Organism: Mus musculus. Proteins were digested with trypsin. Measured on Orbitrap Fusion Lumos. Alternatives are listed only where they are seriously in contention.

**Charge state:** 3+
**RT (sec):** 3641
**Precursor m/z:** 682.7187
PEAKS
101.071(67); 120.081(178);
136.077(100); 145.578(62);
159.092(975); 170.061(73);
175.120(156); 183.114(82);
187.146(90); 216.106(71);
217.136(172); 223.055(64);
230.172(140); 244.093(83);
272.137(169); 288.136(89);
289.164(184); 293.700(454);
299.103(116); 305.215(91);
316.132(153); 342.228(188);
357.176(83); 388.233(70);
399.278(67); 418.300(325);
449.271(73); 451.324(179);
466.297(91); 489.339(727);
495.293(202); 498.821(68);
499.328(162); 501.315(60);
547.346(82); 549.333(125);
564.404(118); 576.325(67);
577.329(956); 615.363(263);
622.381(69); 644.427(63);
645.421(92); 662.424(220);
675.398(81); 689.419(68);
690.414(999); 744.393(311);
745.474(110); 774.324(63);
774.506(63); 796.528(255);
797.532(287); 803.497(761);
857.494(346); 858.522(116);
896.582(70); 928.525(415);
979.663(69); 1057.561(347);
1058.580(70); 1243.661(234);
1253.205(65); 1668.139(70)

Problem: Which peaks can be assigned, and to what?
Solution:
| m/z | ion |
|---|---|
| 690.414 | b(4) |
| 159.092 | W immonium |
| 577.329 | b(3) |
| 803.497 | b(5) |
| 928.525 | y(8) |
| 1057.561 | y(9) |
| 857.494 | y(7) |
| 744.393 | y(6) |
| 615.363 | y(5) |
| 1243.661 | y(10) |
| 662.424 | a(4) |
| 289.164 | y(2) |
| 272.137 | y(2)-NH3 |
| 175.120 | y(1) |
| 316.132 | WE internal |
| 549.333 | a(3) |
| 305.215 | whole tag |
| 288.136 | WE-CO internal |
| 244.093 | EN internal |
| 357.176 | LEN internal |
| 449.271 | b(2) |
| 388.233 | y(3) |
| 101.071 | Q immonium |
| 501.315 | y(4) |

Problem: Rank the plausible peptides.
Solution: (tmtpro)-SGQLLWEALENLVNR
Estimated confidence: 0.99

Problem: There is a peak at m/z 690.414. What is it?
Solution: Peak at m/z 690.414, assigned b(4): the first 4 residues (SGQL), charge 1+.

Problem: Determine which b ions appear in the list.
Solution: b2, b3, b4 and b5.

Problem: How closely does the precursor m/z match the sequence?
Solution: Error in ppm: +5.5 (calculated m/z 682.7150).